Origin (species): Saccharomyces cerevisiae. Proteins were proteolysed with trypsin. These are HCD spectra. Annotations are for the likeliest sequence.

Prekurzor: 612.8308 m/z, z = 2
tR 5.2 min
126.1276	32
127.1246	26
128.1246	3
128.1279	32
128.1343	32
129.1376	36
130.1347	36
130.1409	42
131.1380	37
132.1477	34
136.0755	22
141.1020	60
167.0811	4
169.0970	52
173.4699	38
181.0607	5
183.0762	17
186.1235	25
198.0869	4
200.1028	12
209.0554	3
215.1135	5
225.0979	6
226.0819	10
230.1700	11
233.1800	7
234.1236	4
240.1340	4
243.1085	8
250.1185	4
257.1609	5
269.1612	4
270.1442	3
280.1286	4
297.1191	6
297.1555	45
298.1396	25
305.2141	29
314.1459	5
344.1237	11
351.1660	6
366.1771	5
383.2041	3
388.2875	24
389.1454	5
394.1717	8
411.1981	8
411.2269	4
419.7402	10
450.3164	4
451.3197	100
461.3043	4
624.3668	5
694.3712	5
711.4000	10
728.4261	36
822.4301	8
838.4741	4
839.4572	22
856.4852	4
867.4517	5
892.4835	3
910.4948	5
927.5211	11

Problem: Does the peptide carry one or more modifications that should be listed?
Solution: Yes; acetylation on the N-terminus and an iTRAQ 8-plex tag on K8.

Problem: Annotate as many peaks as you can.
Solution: y1 +K(+304.21) at 451.3197, y3 +NY at 728.4261, y4 +Q at 856.4852, y5 +A at 927.5211, b3 +(+42.01)-SAP at 298.1396, y3-NH3 at 711.4000, y4-H2O at 838.4741, y4-NH3 at 839.4572, y5-NH3 at 910.4948, b2-H2O at 183.0762, b3-H2O at 280.1286, b4-H2O at 351.1660, a3 at 270.1442, int. APA at 240.1340, int. PAQ at 297.1555, int. AQN at 314.1459, int. PAQN at 411.1981, immonium Y at 136.0755, tag ion at 305.2141

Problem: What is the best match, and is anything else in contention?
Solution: (+42.01)-SAPAQNYK(+304.21)
Certainty: 99%

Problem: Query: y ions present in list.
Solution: y1, y3, y4 and y5.

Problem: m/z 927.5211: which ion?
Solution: At m/z 927.5211: y5, corresponding to the last 5 residues (AQNYK), charge 1+.

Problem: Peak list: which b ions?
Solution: b3.